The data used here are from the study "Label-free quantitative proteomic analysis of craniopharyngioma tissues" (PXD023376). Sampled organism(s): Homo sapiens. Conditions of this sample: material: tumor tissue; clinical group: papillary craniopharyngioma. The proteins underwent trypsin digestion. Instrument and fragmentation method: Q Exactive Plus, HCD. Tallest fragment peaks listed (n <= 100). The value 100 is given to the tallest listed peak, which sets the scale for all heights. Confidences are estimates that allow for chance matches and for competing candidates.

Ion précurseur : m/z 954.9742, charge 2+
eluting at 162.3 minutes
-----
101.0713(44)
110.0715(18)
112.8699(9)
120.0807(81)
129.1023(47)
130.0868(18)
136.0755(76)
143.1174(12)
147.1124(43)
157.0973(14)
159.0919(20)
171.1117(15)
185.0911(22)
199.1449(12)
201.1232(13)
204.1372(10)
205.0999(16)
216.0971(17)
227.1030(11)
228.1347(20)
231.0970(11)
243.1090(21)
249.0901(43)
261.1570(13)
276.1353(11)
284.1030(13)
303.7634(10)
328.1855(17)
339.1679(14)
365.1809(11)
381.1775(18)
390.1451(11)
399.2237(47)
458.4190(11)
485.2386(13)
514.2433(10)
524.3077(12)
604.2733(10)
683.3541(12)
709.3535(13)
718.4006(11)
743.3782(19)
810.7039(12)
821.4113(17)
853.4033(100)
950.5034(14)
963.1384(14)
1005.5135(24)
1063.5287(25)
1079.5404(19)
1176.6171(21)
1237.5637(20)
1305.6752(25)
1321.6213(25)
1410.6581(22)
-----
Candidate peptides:
* TM(+15.99)QNLEIELQSQLSMK [good]
PTMs: oxidation on M2
Precursor error: +0.3 ppm
From protein: Keratin, type I cytoskeletal 14 (KRT14, P02533)
Protein positions: 337-352
Order not fixed by the main ion series: T1-M2, Q3-L5, E8-L9, Q10-L13, S14-M15
Peaks accounted for: immonium Q 101.07; y1-H2O 129.10; y1-NH3 130.09; y1 147.11; b2-CH4SO 185.09; b2 249.09; y3 365.18; b5 604.27; y7 821.41; y9 1063.53; y10 1176.62; y11 1305.68